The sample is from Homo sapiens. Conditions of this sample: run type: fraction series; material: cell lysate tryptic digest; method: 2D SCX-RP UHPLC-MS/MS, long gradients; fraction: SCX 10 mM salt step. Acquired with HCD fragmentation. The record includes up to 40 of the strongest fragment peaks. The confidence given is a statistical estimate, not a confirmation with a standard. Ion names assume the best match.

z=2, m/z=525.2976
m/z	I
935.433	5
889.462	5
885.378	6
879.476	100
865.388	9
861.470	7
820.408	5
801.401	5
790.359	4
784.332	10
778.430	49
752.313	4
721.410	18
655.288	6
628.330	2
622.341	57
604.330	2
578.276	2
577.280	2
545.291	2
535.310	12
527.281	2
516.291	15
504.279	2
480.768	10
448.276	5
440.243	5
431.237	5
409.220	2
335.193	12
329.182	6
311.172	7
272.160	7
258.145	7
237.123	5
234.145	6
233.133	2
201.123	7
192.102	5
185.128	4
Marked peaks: {"y2 +SK": 234.145, "y3 +T": 335.193, "y4 +L": 448.276, "y5 +S": 535.310, "y6 +S": 622.341, "y7 +V": 721.410, "y8 +G": 778.430, "y9 +T": 879.476, "y9++": 440.243, "b3 +AVT": 272.160, "b4 +G": 329.182, "y6-H2O": 604.330, "y9-H2O": 861.470, "y9-H2O++": 431.237, "y10-H2O++": 480.768, "b4-H2O": 311.172, "precursor-H2O++": 516.291, "int(VT)": 201.123, "int(VTG)": 258.145}
Proposed peptides:
* AVTGVSSLTSK [99%]
Mods: none
Elemental formula: C44H80N12O17
Precursor mass error: +4.0 ppm
Share of listed intensity explained: 79%
Protein's organism: Homo sapiens
Precursor neutral mass: 1048.581 Da
Residues the ladder does not order: A1-V2, S10-K11